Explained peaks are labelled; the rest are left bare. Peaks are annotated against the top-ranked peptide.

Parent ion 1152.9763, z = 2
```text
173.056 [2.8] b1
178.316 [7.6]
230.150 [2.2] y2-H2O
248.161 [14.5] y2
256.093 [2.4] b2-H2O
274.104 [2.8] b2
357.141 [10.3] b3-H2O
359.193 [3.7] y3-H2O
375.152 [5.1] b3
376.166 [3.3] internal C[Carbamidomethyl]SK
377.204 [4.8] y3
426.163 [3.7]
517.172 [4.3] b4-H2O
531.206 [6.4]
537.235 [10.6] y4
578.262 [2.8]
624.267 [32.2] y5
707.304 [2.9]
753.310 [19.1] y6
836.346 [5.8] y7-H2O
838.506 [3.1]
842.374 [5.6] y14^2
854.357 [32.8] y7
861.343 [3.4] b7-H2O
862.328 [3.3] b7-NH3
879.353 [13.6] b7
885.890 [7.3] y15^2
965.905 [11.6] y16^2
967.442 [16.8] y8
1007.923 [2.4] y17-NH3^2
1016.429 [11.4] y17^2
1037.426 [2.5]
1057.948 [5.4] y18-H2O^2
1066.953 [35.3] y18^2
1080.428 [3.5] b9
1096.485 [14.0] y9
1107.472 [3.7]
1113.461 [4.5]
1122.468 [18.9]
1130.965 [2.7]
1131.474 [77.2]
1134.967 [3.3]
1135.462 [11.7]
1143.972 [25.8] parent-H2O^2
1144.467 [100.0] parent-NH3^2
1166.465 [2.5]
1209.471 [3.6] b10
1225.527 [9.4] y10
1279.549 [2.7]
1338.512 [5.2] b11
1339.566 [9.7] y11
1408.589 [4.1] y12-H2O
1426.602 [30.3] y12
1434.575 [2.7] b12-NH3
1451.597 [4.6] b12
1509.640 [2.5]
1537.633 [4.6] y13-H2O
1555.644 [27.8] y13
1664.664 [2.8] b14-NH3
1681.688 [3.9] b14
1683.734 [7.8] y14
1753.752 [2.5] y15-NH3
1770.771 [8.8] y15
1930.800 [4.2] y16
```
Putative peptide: [Carbamyl]-ETTC[Carbamidomethyl]SKESNEELTESC[Carbamidomethyl]ETK
Estimated confidence: 80%

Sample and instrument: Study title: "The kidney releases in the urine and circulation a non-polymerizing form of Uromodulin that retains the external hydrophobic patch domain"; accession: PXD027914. The sample comes from Homo sapiens. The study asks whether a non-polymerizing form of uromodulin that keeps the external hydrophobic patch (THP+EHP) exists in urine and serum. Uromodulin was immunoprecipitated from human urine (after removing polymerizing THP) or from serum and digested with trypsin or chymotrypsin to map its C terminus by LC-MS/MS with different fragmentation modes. Experimental condition: method: Orbitrap Fusion Lumos, trypsin digest, EThcD. Proteins were subjected to digestion with trypsin. Acquired with HCD fragmentation.